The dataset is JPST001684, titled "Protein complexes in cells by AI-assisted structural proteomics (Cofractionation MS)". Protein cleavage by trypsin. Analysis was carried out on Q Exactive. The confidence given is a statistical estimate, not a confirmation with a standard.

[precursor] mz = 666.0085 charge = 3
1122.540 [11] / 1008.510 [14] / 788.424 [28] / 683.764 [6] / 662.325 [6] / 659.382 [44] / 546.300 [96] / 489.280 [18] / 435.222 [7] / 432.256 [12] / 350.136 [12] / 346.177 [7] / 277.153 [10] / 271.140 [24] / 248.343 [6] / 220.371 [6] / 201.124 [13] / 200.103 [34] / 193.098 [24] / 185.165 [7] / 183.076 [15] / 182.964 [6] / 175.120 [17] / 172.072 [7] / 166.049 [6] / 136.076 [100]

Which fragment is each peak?
ion	m/z
y_1	175.120
y_4	432.256
y_5	489.280
y_6	546.300
y_7	659.382
y_8	788.424
y_10	1008.510
y_11	1122.540
b_2	200.103
b_3	271.140
b_6	662.325
b_2-NH3	183.076
internal NG	172.072
internal SI	201.124
internal AYD	350.136
imm. Y	136.076

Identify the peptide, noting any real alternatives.
AQAYDLVLNGYELGGGSIR (prob. 99%)

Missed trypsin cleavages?
No missed sites.